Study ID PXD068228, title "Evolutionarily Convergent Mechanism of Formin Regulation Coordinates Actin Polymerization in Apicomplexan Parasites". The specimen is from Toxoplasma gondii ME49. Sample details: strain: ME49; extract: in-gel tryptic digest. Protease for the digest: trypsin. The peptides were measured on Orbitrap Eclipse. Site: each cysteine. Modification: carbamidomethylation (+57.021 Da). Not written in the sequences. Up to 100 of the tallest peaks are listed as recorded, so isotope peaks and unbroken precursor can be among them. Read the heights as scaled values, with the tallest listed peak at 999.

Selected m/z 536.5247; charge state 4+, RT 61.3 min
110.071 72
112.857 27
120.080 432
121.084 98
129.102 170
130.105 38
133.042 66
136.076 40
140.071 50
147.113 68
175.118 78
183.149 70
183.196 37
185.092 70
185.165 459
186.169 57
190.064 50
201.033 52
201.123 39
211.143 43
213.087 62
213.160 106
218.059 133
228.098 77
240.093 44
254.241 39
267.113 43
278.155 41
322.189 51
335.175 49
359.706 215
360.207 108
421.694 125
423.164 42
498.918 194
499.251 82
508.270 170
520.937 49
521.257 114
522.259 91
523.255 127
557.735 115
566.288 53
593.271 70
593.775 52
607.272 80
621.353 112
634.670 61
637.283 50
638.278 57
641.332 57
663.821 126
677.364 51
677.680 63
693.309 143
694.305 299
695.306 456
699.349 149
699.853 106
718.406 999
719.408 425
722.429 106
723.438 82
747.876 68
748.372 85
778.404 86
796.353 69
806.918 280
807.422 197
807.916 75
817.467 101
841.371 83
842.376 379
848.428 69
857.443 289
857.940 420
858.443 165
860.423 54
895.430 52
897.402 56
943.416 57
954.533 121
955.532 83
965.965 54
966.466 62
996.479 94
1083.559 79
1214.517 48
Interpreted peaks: 175.118 y1, 322.189 y2, 508.270 y3, 621.353 y4, 718.406 y5, 359.706 y5^2, 817.467 y6, 954.533 y7, 1083.559 y8, 778.404 y13^2, 806.918 y14^2, 857.443 y15^2, 965.965 y17^2, 213.160 b2, 663.821 b13^2, 848.428 y15-H2O^2, 185.165 a2, 183.149 PL-CO internal, 190.064 GC-CO internal, 211.143 PL internal, 218.059 GC internal, 110.071 imm H, 120.080 imm F, 133.042 imm C(cam), 121.084 imm F 13C, 186.169 a2 13C, 360.207 y5^2 13C, 719.408 y5 13C, 807.422 y14^2 13C, 807.916 y14^2 13C2, 857.940 y15^2 13C, 858.443 y15^2 13C2, 955.532 y7 13C, 966.466 y17^2 13C
Matches:
  IVGCTGGTGEKEHVPLWFR, probability 99%
Calculated mass: 2142.0680 Da | Precursor mass error: +0.8 ppm | Backbone bonds with an ion: 12 of 18 | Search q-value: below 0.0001 | From protein: Cytochrome c oxidase subunit, putative (TGME49_209260, A0A125YN86) | Residues: 196-214 | Order taken from the database: I1-V2, G3-C4, G7-K11